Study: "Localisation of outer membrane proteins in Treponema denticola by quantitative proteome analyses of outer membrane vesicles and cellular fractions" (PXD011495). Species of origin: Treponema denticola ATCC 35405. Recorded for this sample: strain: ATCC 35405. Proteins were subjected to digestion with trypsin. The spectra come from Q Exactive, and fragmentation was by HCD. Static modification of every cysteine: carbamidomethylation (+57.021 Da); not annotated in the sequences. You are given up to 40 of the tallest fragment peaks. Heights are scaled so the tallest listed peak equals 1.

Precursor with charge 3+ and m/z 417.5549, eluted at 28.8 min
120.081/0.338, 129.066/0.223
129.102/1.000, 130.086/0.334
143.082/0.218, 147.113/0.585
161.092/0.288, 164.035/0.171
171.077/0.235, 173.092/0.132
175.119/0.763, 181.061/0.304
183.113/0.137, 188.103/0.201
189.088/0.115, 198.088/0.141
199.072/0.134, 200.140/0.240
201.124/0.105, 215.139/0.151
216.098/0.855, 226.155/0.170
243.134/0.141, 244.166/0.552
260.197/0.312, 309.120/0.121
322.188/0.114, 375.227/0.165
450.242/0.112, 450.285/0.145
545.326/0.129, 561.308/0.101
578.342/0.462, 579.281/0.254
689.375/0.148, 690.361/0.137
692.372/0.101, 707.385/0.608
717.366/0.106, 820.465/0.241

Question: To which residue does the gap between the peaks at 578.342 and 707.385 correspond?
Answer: The distance between the peaks is 129.043, which fits the residue mass of glutamate (E), 129.043.

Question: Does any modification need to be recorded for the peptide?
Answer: No, none.

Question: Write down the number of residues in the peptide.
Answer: 10 residues in total.

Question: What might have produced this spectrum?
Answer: {"SQTNIEQFRK": "99%"}

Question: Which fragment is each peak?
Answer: y1 +K (147.113); y3 +FR (450.285); y4 +Q (578.342); y5 +E (707.385); y6 +I (820.465); b2 +SQ (216.098); y1-H2O (129.102); y1-NH3 (130.086); y5-H2O (689.375); y5-NH3 (690.361); b2-H2O (198.088); b2-NH3 (199.072); a2 (188.103); internal IE-CO (215.139); internal IE (243.134); immonium F (120.081)

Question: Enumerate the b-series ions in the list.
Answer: b2.